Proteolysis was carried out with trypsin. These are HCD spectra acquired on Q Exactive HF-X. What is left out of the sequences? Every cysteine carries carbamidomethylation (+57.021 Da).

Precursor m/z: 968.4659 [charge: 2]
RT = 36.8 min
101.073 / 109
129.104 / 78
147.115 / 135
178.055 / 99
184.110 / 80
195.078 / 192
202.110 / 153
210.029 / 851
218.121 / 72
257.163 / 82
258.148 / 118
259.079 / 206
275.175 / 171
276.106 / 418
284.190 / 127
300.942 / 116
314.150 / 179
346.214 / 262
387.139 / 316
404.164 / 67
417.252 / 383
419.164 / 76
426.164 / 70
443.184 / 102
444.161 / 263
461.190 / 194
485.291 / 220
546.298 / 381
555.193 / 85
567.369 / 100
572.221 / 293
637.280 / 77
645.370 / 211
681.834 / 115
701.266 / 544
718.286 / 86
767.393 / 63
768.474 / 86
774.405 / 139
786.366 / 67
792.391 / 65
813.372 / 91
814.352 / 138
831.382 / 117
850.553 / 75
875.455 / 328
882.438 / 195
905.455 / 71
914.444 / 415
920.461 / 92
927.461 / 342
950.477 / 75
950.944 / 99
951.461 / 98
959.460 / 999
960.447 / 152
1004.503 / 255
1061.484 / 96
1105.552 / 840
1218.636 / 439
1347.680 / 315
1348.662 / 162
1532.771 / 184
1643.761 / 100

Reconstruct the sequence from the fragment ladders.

Precursor neutral mass is 1934.917 Da (m/z 968.4659, charge state 2+).

We read the y series from the C-terminus, starting from water plus a proton (19.018):
y1 147.115: +128.097 = K
y2 275.175: +128.060 = Q
y3 346.214: +71.039 = A
y4 417.252: +71.038 = A
y5 546.298: +129.046 = E
y6 645.370: +99.072 = V
y7 774.405: +129.035 = E
y8 875.455: +101.050 = T
y9 1004.503: +129.048 = E
y10 1105.552: +101.049 = T
y11 1218.636: +113.084 = L/I
y12 1347.680: +129.044 = E
y14 1532.771: +185.091 = tentatively A + N, or G + Q, order unknown
Difference between MH+ and the last y ion: 403.15 = a gap, not read here

The b ladder begins at 1.007 (a proton) and is read from the N-terminus:
b2 276.106: +275.099 = tentatively M(+15.99) + Q, order unknown
b3 404.164: +128.058 = Q
b4 461.190: +57.026 = G
b6 718.286: +257.096 = tentatively C(+57.02) + P, or E + Q, order unknown
b7 831.382: +113.096 = L/I
b9 1061.484: +230.102 = tentatively E + T, or M + V, order unknown

Given the precursor mass, the b ion at 461.190 and the y ion at 1347.680 break bonds that are 128.06 apart: Q

What the steps support is (275.099 Da)QGQELTETEVEAAQK; they leave the rest open. Read L as L or I.

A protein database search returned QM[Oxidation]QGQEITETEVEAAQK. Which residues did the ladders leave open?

275.099: QM[Oxidation], 275.094 by calculation
Whole peptide: calculated 1934.889 Da, measured 1934.917.

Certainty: near certain
Matched peaks:
- y1 +K, 147.115
- y2 +Q, 275.175
- y3 +A, 346.214
- y4 +A, 417.252
- y5 +E, 546.298
- y6 +V, 645.370
- y7 +E, 774.405
- y8 +T, 875.455
- y9 +E, 1004.503
- y10 +T, 1105.552
- y11 +I, 1218.636
- y12 +E, 1347.680
- y14 +GQ, 1532.771
- b2 +QM[Oxidation], 276.106
- b3 +Q, 404.164
- b4 +G, 461.190
- b6 +QE, 718.286
- b7 +I, 831.382
- b9 +TE, 1061.484
- y1-H2O, 129.104
- y2-H2O, 257.163
- y2-NH3, 258.148
- b2-NH3, 259.079
- b3-NH3, 387.139
- b4-H2O, 443.184
- b4-NH3, 444.161
- b5-NH3, 572.221
- b6-NH3, 701.266
- b7-H2O, 813.372
- b7-NH3, 814.352
- b15-H2O, 1643.761
- a1, 101.073
- prec-H2O++, 959.460
- internal-QGQ, 314.150